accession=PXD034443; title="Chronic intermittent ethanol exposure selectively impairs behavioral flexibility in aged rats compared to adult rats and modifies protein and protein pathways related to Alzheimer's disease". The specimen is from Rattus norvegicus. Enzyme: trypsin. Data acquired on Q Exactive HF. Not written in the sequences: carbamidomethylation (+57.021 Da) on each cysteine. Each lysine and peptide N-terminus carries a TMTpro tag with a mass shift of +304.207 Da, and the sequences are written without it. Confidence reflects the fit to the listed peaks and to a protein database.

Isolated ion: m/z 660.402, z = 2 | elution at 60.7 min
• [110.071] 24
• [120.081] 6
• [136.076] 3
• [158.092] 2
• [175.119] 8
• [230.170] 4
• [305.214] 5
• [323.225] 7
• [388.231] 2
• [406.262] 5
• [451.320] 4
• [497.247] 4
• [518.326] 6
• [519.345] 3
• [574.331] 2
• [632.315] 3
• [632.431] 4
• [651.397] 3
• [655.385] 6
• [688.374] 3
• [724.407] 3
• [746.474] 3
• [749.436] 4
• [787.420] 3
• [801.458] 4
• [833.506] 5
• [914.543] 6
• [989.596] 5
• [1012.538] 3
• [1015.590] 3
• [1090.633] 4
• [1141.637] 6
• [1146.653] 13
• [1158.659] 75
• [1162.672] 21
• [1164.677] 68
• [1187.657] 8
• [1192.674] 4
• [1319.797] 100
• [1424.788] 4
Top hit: TLLNSVGVGR
Confidence in the match: good
Molecular formula: C51[13C]7H103N15[15N]2O17 | Source protein: Metal cation symporter ZIP14 (Slc39a14, A0A8I6ABU1) | Organism: Rattus norvegicus | Neutral mass: 1318.789 Da | Residues the ladder does not order: V8-G9
Peak annotations: y1-NH3+ at 158.092, y1+ at 175.119, tag ion at 305.214, y4+ at 388.231, b1+ at 406.262, b2+ at 519.345, y6+ at 574.331, b3+ at 632.431, p-H2O++ at 651.397, y7+ at 688.374, b4+ at 746.474, y8+ at 801.458, b5+ at 833.506, y9+ at 914.543, b7+ at 989.596, p+ at 1319.797